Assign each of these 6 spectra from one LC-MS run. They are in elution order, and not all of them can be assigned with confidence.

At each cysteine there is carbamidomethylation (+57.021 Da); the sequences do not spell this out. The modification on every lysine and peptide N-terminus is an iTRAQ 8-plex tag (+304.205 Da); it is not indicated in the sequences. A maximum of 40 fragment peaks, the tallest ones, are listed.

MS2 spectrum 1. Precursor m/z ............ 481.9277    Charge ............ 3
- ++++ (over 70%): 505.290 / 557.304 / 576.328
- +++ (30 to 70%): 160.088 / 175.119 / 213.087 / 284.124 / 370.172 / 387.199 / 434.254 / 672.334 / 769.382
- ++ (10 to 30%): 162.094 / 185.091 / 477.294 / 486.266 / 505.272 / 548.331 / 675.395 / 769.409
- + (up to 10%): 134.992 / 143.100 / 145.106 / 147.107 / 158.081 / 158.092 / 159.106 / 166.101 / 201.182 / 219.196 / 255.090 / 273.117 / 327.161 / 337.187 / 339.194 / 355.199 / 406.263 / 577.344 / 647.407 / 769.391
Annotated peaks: 175.119: y1, 387.199: y3, 486.266: y4, 557.304: y5, 672.334: y6, 769.382: y7, 434.254: b1, 505.290: b2, 576.328: b3, 675.395: b4, 158.092: y1-NH3, 273.117: y2-NH3, 370.172: y3-NH3, 406.263: a1, 477.294: a2, 548.331: a3, 185.091: int. PD-CO, 213.087: int. PD, 284.124: int. PDA
Peptide: EAAVPDAVPDR - 0.99
Monoisotopic mass: 1442.7672 Da
Intensity explained: 76%
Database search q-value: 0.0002
Stretches of unproven order: P9-D10

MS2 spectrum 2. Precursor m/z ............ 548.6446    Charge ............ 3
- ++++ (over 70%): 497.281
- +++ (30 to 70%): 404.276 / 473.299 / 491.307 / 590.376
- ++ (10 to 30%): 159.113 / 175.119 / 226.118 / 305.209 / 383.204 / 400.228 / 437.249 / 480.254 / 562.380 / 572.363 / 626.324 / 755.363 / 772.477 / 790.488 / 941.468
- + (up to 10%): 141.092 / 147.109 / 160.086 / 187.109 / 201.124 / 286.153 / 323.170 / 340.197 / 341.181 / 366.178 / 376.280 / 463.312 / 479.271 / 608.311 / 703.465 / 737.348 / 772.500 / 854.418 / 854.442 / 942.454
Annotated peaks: 175.119: y1, 400.228: y3, 497.281: y4, 626.324: y5, 755.363: y6, 854.442: y7, 941.468: y8, 404.276: b1, 491.307: b2, 590.376: b3, 703.465: b4, 790.488: b5, 286.153: y2-NH3, 383.204: y3-NH3, 479.271: y4-H2O, 480.254: y4-NH3, 608.311: y5-H2O, 737.348: y6-H2O, 473.299: b2-H2O, 572.363: b3-H2O, 772.477: b5-H2O, 376.280: a1, 463.312: a2, 562.380: a3, 159.113: int. SV-CO, 187.109: int. SV, 201.124: int. IS, 226.118: int. PQ, 323.170: int. PPQ, 305.209: cleaved tag
Peptide: VSVISVEEPPQR - 0.99
Monoisotopic mass: 1642.9197 Da
Intensity explained: 90%
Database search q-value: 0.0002
Stretches of unproven order: P10-Q11

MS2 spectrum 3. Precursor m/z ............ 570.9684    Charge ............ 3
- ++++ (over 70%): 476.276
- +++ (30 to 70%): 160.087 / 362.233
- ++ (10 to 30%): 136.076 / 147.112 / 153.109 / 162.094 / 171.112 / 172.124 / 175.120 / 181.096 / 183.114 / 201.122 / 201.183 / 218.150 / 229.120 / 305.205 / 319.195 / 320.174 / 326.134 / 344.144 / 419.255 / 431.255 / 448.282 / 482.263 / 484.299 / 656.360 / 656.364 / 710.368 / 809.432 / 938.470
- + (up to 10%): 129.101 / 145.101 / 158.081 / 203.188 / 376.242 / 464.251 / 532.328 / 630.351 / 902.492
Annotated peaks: 175.120: y1, 419.255: b1, 136.076: imm(Y)
Peptide: NIQVDSPYDISR - 0.60

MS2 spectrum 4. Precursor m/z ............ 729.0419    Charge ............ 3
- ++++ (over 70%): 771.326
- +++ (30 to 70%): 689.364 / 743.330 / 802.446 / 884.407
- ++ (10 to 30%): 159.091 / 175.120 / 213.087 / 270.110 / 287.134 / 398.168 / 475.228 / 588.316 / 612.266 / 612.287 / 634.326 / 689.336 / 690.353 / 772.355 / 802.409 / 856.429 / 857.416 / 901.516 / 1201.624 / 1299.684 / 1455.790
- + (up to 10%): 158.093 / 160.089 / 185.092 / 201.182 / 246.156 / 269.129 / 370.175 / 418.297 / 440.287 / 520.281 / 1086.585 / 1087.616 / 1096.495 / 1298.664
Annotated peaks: 175.120: y1, 884.407: y15++, 418.297: b1, 158.093: y1-NH3, 287.134: y2-NH3
Peptide: LSNTSPEFQEMSLLER - 0.60

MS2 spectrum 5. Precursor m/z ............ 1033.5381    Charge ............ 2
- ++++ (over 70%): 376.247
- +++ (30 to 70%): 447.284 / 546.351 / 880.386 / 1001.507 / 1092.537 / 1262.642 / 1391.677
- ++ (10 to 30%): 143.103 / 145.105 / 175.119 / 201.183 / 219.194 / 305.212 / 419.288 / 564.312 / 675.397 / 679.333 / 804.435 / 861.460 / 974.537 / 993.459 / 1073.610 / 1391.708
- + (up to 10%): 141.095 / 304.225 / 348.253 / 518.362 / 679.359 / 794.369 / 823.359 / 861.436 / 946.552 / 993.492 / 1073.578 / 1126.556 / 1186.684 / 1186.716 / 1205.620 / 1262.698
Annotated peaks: 175.119: y1, 880.386: y8, 1092.537: y10, 1205.620: y11, 376.247: b1, 861.460: b5, 974.537: b6, 1186.684: b8, 348.253: a1, 946.552: a6, 305.212: cleaved tag
Peptide: AEENLLLVLGSDMSDR - 0.80; alternatively AEENLLVLLGSDMSDR - 0.10
Two adjacent residues could be the other way round.

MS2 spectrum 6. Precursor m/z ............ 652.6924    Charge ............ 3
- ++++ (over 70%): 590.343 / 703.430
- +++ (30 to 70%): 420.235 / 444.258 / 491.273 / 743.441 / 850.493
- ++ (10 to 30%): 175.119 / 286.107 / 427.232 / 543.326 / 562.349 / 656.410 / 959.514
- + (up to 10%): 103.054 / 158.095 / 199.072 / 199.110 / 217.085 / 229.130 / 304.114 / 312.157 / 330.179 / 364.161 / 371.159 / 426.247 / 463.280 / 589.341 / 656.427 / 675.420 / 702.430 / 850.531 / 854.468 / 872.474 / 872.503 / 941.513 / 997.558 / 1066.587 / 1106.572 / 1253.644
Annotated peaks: 175.119: y1, 444.258: y4, 543.326: y5, 656.410: y6, 743.441: y7, 872.474: y8, 959.514: y9, 1106.572: y10, 1253.644: y11, 420.235: b1, 491.273: b2, 590.343: b3, 703.430: b4, 850.493: b5, 997.558: b6, 158.095: y1-NH3, 229.130: y2-NH3, 330.179: y3-NH3, 426.247: y4-H2O, 427.232: y4-NH3, 854.468: y8-H2O, 941.513: y9-H2O, 1066.587: b7-H2O, 463.280: a2, 562.349: a3, 304.114: int. SES
Peptide: DAVLFFSESLVPTAR - 0.99
Monoisotopic mass: 1955.0671 Da
Intensity explained: 87%
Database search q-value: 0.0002
Stretches of unproven order: P12-A14

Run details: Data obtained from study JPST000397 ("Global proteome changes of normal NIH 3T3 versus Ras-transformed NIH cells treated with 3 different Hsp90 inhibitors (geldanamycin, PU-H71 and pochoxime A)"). The sample was prepared from Mus musculus. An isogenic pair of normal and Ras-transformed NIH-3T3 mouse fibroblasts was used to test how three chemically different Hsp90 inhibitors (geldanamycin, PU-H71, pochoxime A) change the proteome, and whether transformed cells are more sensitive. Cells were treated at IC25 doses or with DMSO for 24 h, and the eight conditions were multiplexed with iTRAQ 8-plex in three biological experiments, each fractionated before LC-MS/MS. Recorded for this sample: material: cultured fibroblast cells; time: 24 h treatment; medium: DMEM with 10% fetal bovine serum; mixed in run: normal NIH-3T3 and Ras-transformed NIH-3T3 cells treated with vehicle (DMSO), geldanamycin, PU-H71 or pochoxime A. Digest: trypsin. Instrument of acquisition: TripleTOF 5600.